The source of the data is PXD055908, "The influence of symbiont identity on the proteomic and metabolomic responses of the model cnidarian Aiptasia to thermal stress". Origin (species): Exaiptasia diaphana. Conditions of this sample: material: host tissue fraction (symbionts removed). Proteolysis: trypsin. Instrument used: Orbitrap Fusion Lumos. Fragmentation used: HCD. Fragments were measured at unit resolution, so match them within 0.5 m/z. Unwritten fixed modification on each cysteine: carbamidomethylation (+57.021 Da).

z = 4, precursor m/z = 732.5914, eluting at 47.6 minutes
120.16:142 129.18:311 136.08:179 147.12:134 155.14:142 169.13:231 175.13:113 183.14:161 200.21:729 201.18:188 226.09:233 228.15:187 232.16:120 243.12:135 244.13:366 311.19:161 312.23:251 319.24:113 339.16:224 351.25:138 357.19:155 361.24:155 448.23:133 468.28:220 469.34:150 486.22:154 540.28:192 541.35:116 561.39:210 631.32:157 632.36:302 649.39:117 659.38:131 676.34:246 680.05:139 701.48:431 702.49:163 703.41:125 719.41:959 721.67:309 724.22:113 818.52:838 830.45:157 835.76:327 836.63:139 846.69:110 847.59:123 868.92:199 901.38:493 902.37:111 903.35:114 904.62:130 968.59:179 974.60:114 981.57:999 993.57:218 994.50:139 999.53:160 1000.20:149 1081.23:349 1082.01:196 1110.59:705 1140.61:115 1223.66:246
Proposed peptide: NIPVDVEPQKDGTYACFYEPKDEGR (high, 99%)
Error: -2.7 ppm | Matched intensity: 30% | Cleavages seen: 12 of 24 | Organism: Exaiptasia diaphana | Order taken from the database: N1-I2, P3-V4, D5-E7, P8-K10, D11-G12, T13-C16, P20-D22
Interpreted peaks:
120.16 142 F immonium
129.18 311 unassigned
136.08 179 Y immonium
147.12 134 unassigned
155.14 142 unassigned
169.13 231 unassigned
175.13 113 y1
183.14 161 unassigned
200.21 729 a2
201.18 188 unassigned
226.09 233 unassigned
228.15 187 b2
232.16 120 y2
243.12 135 unassigned
244.13 366 unassigned
311.19 161 unassigned
312.23 251 unassigned
319.24 113 unassigned
339.16 224 unassigned
351.25 138 y6^2+
357.19 155 unassigned
361.24 155 y3
448.23 133 unassigned
468.28 220 unassigned
469.34 150 unassigned
486.22 154 unassigned
540.28 192 unassigned
541.35 116 unassigned
561.39 210 unassigned
631.32 157 unassigned
632.36 302 unassigned
649.39 117 unassigned
659.38 131 unassigned
676.34 246 unassigned
680.05 139 unassigned
701.48 431 y6
702.49 163 y6 13C
703.41 125 unassigned
719.41 959 unassigned
721.67 309 unassigned
724.22 113 unassigned
818.52 838 y13^2+
830.45 157 y7
835.76 327 y21^3+
836.63 139 unassigned
846.69 110 unassigned
847.59 123 unassigned
868.92 199 unassigned
901.38 493 unassigned
902.37 111 unassigned
903.35 114 unassigned
904.62 130 y15^2+
968.59 179 unassigned
974.60 114 unassigned
981.57 999 unassigned
993.57 218 y8
994.50 139 y8 13C
999.53 160 unassigned
1000.20 149 unassigned
1081.23 349 y18^2+
1082.01 196 unassigned
1110.59 705 unassigned
1140.61 115 y9
1223.66 246 unassigned